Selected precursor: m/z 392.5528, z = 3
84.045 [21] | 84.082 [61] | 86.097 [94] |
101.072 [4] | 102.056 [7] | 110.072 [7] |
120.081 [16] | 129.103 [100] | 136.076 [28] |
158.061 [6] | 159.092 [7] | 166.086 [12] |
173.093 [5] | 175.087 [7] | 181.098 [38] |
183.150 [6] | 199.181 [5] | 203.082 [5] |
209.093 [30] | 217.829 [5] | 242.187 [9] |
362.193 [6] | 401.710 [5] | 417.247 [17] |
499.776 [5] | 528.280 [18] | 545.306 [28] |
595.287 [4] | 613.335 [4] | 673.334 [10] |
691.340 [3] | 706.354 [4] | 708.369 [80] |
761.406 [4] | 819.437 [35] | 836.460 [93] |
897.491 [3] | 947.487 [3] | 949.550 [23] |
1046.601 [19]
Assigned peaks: imm. E-H2O (84.045), imm. K-NH3 (84.082), imm. L/I (86.097), imm. Q (101.072), a1 (102.056), imm. Y (136.076), b2-H2O (209.093), int(IK) (242.187), y3 (417.247), y4-NH3 (528.280), y4 (545.306), b5-H2O (613.335), y5-NH3 (691.340), y5 (708.369), y6-NH3 (819.437), y6 (836.460), b7-H2O (897.491), y7 (949.550), y8 (1046.601)
Possible sequences:
#1 EPIKYQREL: 99%
Precursor mass error: +1.7 ppm; Matched intensity: 69%; Backbone bonds with an ion: 6 of 8; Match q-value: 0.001; Source protein: Probable ribosome biogenesis protein RLP24 (RSL24D1, Q9UHA3); Protein positions: 77-85; Protein's organism: Homo sapiens; Neutral mass: 1174.637 Da; Order taken from the database: R7-L9

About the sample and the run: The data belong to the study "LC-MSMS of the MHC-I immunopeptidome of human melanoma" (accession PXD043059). Biological source: Homo sapiens. Conditions of this sample: extract: MHC class I immunoprecipitated peptides. These peptides were analyzed without prior protease digestion. Data acquired on orbitrap.